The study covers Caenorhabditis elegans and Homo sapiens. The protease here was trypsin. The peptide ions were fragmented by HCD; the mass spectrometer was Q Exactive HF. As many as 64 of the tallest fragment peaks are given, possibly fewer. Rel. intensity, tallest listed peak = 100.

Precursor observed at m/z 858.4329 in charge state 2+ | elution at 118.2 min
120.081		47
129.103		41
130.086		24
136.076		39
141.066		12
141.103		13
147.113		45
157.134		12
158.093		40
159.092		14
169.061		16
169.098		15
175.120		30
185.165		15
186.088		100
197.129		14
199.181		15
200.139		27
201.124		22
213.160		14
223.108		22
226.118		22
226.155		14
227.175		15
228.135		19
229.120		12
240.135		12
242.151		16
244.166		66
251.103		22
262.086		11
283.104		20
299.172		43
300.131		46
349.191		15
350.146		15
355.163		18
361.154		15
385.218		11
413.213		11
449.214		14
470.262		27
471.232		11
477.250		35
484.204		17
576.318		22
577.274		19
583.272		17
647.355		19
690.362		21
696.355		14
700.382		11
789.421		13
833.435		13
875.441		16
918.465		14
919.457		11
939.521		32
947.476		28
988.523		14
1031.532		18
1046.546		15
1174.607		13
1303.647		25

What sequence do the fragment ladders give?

The precursor is at m/z 858.4329, its charge is 2+, and its neutral mass is 1714.851 Da.

y-ion series, C-terminus onward, starting at 19.018 (water plus a proton):
y1 147.113: +128.095 = K
y3 349.191: +202.078 = a gap consistent with A + M, or D + S, or T + T
y? 477.250: +128.059 = a gap consistent with Q, or A + G
y? 576.318: +99.068 = V
y? 647.355: +71.037 = A
y? 833.435: +186.080 = W
y? 947.476: +114.041 = N
y? 1046.546: +99.070 = V
y? 1174.607: +128.061 = Q
y? 1303.647: +129.040 = E
End of the y ladder to MH+: 412.21 = an unresolved gap

The b ions, taken from the N-terminus, build up from a proton (1.007):
b2 186.088: +185.081 = a gap consistent with A + N, or G + Q
b3 300.131: +114.043 = N
b4 413.213: +113.082 = L/I

The steps fix <gap 185.081>NLEQVNWAV<gap 128.059><gap 202.078>K, where a mass stands for residues that they leave open. I and L are not distinguished.

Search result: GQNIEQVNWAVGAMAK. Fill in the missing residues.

The gap of 185.081 is GQ, calculated 185.080.
The gap of 128.059 is GA, calculated 128.059.
The gap of 202.078 is MA, calculated 202.078.
The peptide's calculated mass is 1714.846 Da.

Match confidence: very high, 99%
Peak identities: 129.103: y1-H2O; 130.086: y1-NH3; 147.113: y1; 158.093: a2; 159.092: imm W; 169.061: b2-NH3; 186.088: b2; 200.139: y2-H2O; 201.124: y2-NH3; 228.135: int(AVG); 283.104: b3-NH3; 299.172: int(AVGA); 300.131: b3; 349.191: y3; 385.218: a4; 413.213: b4; 470.262: int(IEQV); 471.232: int(VNWA); 477.250: y5; 576.318: y6; 647.355: y7; 833.435: y8; 947.476: y9; 1046.546: y10; 1174.607: y11; 1303.647: y12